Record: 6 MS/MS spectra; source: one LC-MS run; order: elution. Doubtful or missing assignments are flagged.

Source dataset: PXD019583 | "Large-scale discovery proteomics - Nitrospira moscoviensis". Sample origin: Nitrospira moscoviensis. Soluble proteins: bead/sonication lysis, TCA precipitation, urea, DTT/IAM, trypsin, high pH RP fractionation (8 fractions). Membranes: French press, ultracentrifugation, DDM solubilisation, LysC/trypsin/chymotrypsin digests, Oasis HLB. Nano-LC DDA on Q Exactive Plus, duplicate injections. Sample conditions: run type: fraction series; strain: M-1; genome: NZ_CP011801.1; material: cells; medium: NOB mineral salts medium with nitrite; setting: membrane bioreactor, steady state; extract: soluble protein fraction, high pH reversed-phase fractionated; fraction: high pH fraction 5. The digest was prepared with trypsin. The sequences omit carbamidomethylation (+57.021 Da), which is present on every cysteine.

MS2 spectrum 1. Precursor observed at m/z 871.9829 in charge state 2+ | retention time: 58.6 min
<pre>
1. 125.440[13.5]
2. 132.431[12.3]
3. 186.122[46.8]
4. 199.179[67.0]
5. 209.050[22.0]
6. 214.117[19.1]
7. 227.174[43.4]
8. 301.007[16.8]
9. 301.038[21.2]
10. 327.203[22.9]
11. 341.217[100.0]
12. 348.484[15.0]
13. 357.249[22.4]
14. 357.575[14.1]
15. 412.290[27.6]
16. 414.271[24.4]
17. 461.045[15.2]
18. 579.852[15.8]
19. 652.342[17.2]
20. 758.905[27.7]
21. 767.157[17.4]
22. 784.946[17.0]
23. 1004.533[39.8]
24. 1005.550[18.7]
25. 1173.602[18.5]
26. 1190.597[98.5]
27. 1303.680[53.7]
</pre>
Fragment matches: 341.217 = b3+ | 1190.597 = y11+ | 199.179 = a2+ | 1303.680 = y12+ | 186.122 = int(KG) | 227.174 = b2+ | 1004.533 = y9+ | 758.905 = y14++ | 414.271 = y4+ | 327.203 = int(INV) | 357.249 = y3+ | 214.117 = int(NV) | 652.342 = y12++
Leading candidate: LINVLGEPVDEKGPIK + a sodium ion in place of a proton (+21.982 Da) (site open)
Probability correct: 40%
Alternatives: something unlisted, probability 60%

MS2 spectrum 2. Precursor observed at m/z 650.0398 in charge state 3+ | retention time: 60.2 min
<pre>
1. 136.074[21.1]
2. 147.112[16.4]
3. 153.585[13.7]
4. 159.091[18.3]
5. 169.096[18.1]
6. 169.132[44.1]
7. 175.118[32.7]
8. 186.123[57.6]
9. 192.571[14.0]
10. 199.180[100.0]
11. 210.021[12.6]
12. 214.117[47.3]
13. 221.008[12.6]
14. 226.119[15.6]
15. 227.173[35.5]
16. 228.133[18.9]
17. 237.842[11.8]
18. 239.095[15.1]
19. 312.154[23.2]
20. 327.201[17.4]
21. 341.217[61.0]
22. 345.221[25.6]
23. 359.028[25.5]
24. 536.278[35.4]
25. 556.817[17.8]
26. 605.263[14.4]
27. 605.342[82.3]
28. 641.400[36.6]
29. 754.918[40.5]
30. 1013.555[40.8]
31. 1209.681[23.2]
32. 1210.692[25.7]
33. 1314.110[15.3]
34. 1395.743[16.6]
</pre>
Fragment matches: 199.180 = a2+ | 605.342 = y11++ | 341.217 = b3+ | 186.123 = int(KG) | 214.117 = int(NV) | 1013.555 = y9+ | 754.918 = y14++ | 641.400 = y6+ | 227.173 = b2+ | 1210.692 = y11+ isotope | 1209.681 = y11+ | 312.154 = int(PVD) | 228.133 = int(IN) | 556.817 = y10++ | 327.201 = int(INV) | 1395.743 = y13+ | 147.112 = y1+
Leading candidate: LINVLGEPVDEKGPIK[Formyl]AK
Probability correct: 85%
Alternatives: something unlisted, probability 15%
PTMs: formylation on K16 | Bonds covered: 9 of 17 | Source protein: ATP synthase subunit beta (atpD, A0A0K2G7Z8)

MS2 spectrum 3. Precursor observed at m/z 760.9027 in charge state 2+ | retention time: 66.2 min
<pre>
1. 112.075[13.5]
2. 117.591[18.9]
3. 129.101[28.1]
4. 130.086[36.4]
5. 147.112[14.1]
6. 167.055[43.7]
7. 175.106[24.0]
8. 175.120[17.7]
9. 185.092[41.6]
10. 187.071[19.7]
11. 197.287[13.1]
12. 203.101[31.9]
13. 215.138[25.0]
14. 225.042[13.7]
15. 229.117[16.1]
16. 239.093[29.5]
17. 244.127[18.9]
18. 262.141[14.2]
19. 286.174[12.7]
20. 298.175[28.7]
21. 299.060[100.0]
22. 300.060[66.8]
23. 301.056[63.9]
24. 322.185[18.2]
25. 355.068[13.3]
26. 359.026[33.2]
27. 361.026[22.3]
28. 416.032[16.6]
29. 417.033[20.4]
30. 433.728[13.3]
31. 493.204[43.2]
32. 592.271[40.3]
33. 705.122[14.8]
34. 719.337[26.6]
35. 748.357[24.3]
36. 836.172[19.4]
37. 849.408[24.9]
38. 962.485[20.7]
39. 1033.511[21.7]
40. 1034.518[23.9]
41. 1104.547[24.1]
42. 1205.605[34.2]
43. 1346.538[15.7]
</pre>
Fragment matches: 493.204 = y4+ | 185.092 = b2-H2O+ | 592.271 = y5+ | 130.086 = y1-NH3+ | 1205.605 = y11+ | 203.101 = b2+ | 298.175 = b3-H2O+ | 129.101 = y1-H2O+ | 849.408 = y7+ | 748.357 = y6+ | 1104.547 = y10+ | 175.106 = a2+ | 1034.518 = y9+ isotope | 1033.511 = y9+ | 962.485 = y8+ | 244.127 = y2-H2O+ | 262.141 = y2+ | 147.112 = y1+ | 286.174 = int(LTA)
Leading candidate: TTLTAALTK[Formyl]VCADK
Probability correct: 90%
Alternatives: n/a
PTMs: formylation on K9 | Bonds covered: 11 of 13 | Source protein: Elongation factor Tu (tufB, A0A0K2G9S8)

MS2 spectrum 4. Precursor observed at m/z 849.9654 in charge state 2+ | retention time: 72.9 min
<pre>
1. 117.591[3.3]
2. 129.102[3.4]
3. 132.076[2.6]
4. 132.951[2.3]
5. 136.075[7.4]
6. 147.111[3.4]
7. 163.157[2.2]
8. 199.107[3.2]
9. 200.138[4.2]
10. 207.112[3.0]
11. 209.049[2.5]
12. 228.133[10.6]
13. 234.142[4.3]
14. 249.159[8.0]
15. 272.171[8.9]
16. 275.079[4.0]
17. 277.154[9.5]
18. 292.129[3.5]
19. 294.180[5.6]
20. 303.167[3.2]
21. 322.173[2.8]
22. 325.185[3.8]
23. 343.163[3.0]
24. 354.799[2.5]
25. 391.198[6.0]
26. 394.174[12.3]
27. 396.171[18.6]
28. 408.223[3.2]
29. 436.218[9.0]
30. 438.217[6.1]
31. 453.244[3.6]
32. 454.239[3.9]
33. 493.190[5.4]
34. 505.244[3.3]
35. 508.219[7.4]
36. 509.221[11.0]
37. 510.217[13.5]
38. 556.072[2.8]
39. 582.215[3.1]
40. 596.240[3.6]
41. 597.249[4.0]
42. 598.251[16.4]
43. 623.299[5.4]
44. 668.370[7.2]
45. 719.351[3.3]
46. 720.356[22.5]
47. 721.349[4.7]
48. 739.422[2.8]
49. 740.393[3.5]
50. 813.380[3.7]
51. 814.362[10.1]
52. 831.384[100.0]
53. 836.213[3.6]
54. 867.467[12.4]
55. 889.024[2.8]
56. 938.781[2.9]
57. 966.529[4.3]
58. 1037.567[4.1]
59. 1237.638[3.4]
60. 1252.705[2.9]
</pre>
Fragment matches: 867.467 = y9+ | 277.154 = b2+ | 272.171 = y2+ | 249.159 = a2+ | 136.075 = imm(Y) | 668.370 = y6+ | 966.529 = y10+ | 1037.567 = y11+ | 1237.638 = y13+
Leading candidate: YLLAAEAVGAAPLGEPR isolated at M+1
Probability correct: 90%
Alternatives: n/a
PTMs: none | Bonds covered: 7 of 16 | Source protein: Putative Lipopolysaccharide heptosyltransferase II (NITMOv2_3526, A0A0K2GG45)

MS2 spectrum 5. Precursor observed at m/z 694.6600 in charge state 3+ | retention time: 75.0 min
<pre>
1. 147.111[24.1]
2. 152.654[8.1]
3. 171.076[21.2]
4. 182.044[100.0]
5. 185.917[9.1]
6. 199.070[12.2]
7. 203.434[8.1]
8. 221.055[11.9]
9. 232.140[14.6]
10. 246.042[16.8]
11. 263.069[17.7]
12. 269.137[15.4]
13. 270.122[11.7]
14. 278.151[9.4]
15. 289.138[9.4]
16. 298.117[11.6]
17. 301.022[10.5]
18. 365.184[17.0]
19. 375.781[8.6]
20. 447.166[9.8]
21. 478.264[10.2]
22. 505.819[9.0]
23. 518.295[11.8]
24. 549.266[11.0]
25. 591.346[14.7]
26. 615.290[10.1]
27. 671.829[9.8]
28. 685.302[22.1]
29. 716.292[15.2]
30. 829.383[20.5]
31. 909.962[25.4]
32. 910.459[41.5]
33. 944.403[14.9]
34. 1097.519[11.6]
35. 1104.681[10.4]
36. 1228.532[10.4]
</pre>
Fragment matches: 910.459 = y16++ isotope | 909.962 = y16++ | 147.111 = y1+ | 263.069 = b2+ | 365.184 = y3+ | 591.346 = y5+ | 199.070 = b2-CH4SO+ | 478.264 = y4+ | 278.151 = y2+
Leading candidate: DM[Oxidation]PAEERETLNGMLLSMK isolated at M+1
Probability correct: 90%
Alternatives: n/a
PTMs: oxidation on M2 | Bonds covered: 6 of 17 | Source protein: Uncharacterized protein (NITMOv2_4428, A0A0K2GIL4)

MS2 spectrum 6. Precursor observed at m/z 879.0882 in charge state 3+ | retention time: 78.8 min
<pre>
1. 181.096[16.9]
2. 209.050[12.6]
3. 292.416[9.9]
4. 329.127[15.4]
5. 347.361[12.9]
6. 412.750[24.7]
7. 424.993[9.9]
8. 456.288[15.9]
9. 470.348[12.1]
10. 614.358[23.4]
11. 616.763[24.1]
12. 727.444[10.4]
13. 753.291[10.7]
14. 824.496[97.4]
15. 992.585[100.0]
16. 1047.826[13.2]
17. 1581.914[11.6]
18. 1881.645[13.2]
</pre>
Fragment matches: 992.585 = y10+ | 824.496 = y8+ | 412.750 = y8++ | 614.358 = y6+ | 456.288 = y4+ | 329.127 = int(CPA) | 727.444 = y7+
Leading candidate: VGDGDTGLNTGGM[Oxidation]GAYCPAPLGTPALR isolated at M+1
Probability correct: 55%
Alternatives: something unlisted, probability 45%